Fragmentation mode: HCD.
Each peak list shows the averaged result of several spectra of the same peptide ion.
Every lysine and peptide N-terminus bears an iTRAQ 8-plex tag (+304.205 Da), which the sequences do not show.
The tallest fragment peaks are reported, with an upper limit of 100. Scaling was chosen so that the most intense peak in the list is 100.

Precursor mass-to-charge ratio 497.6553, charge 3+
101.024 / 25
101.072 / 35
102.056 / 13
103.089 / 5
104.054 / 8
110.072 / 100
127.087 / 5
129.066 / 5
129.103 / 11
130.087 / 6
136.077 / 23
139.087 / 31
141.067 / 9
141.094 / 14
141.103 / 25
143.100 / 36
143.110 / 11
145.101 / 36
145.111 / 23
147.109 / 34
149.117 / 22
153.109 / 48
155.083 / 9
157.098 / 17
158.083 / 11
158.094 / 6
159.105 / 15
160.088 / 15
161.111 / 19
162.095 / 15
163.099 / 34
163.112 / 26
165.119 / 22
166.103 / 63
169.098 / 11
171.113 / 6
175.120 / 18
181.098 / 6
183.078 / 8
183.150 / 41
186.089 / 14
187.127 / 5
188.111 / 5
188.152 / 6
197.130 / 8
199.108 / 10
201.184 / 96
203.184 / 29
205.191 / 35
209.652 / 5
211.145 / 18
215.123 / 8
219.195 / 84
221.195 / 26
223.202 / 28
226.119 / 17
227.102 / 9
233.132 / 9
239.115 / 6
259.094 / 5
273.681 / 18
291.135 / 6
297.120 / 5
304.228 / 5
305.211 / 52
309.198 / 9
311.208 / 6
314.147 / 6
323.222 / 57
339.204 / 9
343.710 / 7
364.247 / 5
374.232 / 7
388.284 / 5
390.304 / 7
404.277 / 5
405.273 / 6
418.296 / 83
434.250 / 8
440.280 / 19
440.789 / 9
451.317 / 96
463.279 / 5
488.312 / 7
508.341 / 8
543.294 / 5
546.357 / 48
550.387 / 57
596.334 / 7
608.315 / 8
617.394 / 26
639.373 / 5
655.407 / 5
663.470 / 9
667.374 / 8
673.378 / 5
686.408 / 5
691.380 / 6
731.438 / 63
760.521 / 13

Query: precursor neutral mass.
Using (m/z − 1.00728) × 3, the mass is 1489.944 Da.

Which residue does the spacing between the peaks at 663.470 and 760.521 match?
The difference is 97.051, which corresponds to proline (P), residue mass 97.053.

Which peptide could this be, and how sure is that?
IQANPLVK [99%]

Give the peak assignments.
m/z 101.07: imm Q
m/z 305.21: whole tag
m/z 314.15: int. QAN
m/z 390.30: a1
m/z 418.30: b1
m/z 451.32: y1
m/z 546.36: b2
m/z 550.39: y2
m/z 617.39: b3
m/z 663.47: y3
m/z 731.44: b4
m/z 760.52: y4

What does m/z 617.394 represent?
The identity of the m/z 617.394 peak is b3: the first 3 residues (IQA), charge 1+.

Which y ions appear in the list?
y1, y2, y3 and y4.

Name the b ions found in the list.
b1, b2, b3 and b4.

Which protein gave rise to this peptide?
Mechanosensitive channel MscK (mscK, P77338), residues 281 to 288.